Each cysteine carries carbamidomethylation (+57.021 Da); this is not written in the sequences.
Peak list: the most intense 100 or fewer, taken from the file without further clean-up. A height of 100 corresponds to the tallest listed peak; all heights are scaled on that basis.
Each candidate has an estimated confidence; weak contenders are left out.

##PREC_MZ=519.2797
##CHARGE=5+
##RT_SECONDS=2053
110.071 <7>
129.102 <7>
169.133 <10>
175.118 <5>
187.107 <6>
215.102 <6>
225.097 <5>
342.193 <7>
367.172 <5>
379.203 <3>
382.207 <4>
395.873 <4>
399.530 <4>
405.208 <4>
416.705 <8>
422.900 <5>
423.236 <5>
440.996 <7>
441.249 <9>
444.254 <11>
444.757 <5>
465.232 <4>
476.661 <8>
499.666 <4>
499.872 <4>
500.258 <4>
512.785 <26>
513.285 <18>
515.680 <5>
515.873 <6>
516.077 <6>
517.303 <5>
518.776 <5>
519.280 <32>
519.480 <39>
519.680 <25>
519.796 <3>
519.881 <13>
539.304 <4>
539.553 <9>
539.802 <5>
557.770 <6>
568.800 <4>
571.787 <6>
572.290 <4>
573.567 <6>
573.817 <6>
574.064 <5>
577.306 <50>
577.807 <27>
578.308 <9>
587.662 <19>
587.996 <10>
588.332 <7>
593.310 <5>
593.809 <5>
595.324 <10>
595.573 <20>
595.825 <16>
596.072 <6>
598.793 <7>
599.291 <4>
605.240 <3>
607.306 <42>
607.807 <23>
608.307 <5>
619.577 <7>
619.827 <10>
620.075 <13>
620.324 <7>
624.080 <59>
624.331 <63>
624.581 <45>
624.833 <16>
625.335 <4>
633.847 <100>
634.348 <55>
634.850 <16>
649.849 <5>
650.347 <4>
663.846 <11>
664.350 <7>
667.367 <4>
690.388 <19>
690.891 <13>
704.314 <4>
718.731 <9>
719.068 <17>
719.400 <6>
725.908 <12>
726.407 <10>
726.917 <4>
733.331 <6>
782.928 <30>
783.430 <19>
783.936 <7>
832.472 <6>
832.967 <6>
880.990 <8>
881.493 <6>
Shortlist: {"VDSHHQKPVNAIIEHVRDGSVVR": 0.99}
Mods: none
Elemental formula: C111H182N38O34
Calculated monoisotopic mass: 2591.3681 Da
Precursor error: -2.3 ppm
Intensity explained: 65%
Bond coverage: 14 of 22
Protein: Staphylococcal nuclease domain-containing protein 1 (SND1, Q7KZF4)
Position in protein: 187-209
Species: Homo sapiens
Observed mass: 2591.362 Da
Residues the ladder does not order: V1-D2, S3-H4, H5-Q6, V16-D18, G19-V22
Fragment ions: y1 175.118, y5 517.303, y8++ 444.254, y9++ 512.785, y9+++ 342.193, y10++ 577.306, y11++ 633.847, y11+++ 422.900, y12++ 690.388, y13++ 725.908, y14++ 782.928, y16++ 880.990, y16+++ 587.662, y19+++ 718.731, b2 215.102, b6 704.314, b7++ 416.705, b8++ 465.232, b10++ 571.787, b11++ 607.306, b11+++ 405.208, b12++ 663.846, b11-NH3++ 598.793, a2 187.107, p-H2O^5 515.680, p-NH3^5 515.873, p^5 519.280, internal SH 225.097, internal PVNA 382.207, imm H 110.071, y11+++ isotope 423.236, y8++ isotope 444.757, y9++ isotope 513.285, p-NH3^5 isotope 516.077, p^5 isotope 519.480, p^5 2nd isotope 519.680, p^5 3rd isotope 519.881, b10++ isotope 572.290, y10++ isotope 577.807, y10++ 2nd isotope 578.308, y16+++ isotope 587.996, y16+++ 2nd isotope 588.332, b11-NH3++ isotope 599.291, b11++ isotope 607.807, b11++ 2nd isotope 608.307, y11++ isotope 634.348, y11++ 2nd isotope 634.850, b12++ isotope 664.350, y12++ isotope 690.891, y19+++ isotope 719.068, y19+++ 2nd isotope 719.400, y13++ isotope 726.407, y14++ isotope 783.430, y14++ 2nd isotope 783.936, y16++ isotope 881.493

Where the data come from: Species of origin: Homo sapiens. Fragmentation used: HCD.